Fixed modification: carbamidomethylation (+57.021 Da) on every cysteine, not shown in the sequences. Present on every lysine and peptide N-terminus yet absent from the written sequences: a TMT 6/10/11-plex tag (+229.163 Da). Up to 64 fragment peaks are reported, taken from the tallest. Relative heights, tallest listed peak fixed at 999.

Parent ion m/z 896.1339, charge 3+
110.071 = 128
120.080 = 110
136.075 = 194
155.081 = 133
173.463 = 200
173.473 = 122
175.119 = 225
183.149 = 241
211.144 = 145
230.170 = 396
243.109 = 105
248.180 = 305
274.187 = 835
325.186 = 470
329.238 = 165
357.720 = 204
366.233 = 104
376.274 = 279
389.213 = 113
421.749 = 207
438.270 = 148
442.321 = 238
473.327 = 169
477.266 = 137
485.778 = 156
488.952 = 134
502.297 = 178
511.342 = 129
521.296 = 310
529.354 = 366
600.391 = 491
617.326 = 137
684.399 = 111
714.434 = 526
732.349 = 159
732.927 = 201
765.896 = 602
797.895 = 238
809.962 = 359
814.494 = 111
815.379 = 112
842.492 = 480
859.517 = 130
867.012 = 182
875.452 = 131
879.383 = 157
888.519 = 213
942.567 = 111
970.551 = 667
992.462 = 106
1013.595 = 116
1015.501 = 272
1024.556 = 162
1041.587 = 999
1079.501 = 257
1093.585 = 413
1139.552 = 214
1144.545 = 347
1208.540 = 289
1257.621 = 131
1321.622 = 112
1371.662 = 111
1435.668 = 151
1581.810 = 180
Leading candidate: VLSANQQAPLNIESLM[Oxidation]DDIDVR
Probability correct: 0.99
Not ruled out: -
Modifications: oxidation on M16
Molecular formula: C111[13C]4H193N30[15N]O40S
Calculated monoisotopic mass: 2685.3846 Da
Protein match: Uncharacterized protein (CTHT_0029880, G0S8H3)
Position in protein: 275-296
Assigned peaks: 175.119 y1, 183.149 PL-CO internal, 211.144 PL internal, 230.170 intact tag, 243.109 NQ internal, 274.187 y2, 325.186 PLN internal, 329.238 b1, 389.213 y3, 438.270 PLNI internal, 442.321 b2, 502.297 y4, 511.342 b3-H2O, 529.354 b3, 600.391 b4, 617.326 y5, 714.434 b5, 732.349 y6, 814.494 a6, 842.492 b6, 879.383 y7, 970.551 b7, 992.462 y8, 1013.595 a8, 1015.501 y9-CH4SO, 1024.556 b8-NH3, 1041.587 b8, 1079.501 y9, 1144.545 y10-CH4SO, 1208.540 y10, 1257.621 y11-CH4SO, 1321.622 y11, 1371.662 y12-CH4SO, 1435.668 y12, 1581.810 y14-CH4SO

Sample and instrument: Sample source (organism): Thermochaetoides thermophila. Conditions of this sample: strain: CGMCC 3.17990; material: mycelium; medium: CCM medium; time: 3 days growth; temperature: 30, 50 and 55 °C mixed in one TMT set; fraction: 17. For digestion, trypsin was used. These are HCD spectra acquired on Q Exactive Plus.